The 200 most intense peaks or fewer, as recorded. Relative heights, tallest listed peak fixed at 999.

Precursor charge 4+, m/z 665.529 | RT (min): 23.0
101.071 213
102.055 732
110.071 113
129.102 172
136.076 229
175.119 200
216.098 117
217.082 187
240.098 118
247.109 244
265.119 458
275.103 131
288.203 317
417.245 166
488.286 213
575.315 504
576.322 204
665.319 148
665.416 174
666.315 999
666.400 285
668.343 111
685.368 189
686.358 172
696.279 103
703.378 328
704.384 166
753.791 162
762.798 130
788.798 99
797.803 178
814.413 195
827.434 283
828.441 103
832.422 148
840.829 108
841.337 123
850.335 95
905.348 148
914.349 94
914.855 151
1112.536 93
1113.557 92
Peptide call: EYGSQEGKHDYDDSSEEQSAEIR, 90%
Modified residues: none
Chemical formula: C108H159N31O48
Monoisotopic mass: 2658.0954 Da
Share of listed intensity explained: 65%
Bond coverage: 8 of 22
Species: Homo sapiens
Precursor neutral mass: 2658.087 Da
Order not shown by the fragments: E1-D13, S14-E16
Matched peaks:
mz,ion
101.071,imm(Q)
102.055,a1
110.071,imm(H)
136.076,imm(Y)
175.119,y1
216.098,int SQ
217.082,int SE
265.119,a2
275.103,b2-H2O
288.203,y2
417.245,y3
488.286,y4
575.315,y5
576.322,y5 isotope
685.368,y6-H2O
696.279,b12-H2O^2+
703.378,y6
704.384,y6 isotope
753.791,b13-H2O^2+
762.798,b13^2+
797.803,b14-NH3^2+
814.413,y7-H2O
832.422,y7
840.829,b15-H2O^2+
841.337,b15-H2O^2+ isotope
905.348,b16-H2O^2+
914.349,b16^2+
914.855,b16^2+ isotope

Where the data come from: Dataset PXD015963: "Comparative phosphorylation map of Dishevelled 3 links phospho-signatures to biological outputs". organism=Homo sapiens. FLAG-DVL3 immunoprecipitation, SDS-PAGE band excision, trypsin then chymotrypsin in-gel digestion; 1/10 analysed directly, 9/10 TiO2 phosphopeptide enriched; nanoLC C18 65 min gradient, Orbitrap Elite top10 DDA with HCD. Conditions of this sample: strain: HEK293T; material: cells, anti-FLAG immunoprecipitate (DVL3 gel band); genotype: FLAG-DVL3 overexpression; treatment: PLK1 co-expression; extract: TiO2 phosphopeptide enrichment. The protein sample was treated with trypsin for digestion. For these measurements the instrument was LTQ Orbitrap Elite and fragmentation was done by HCD.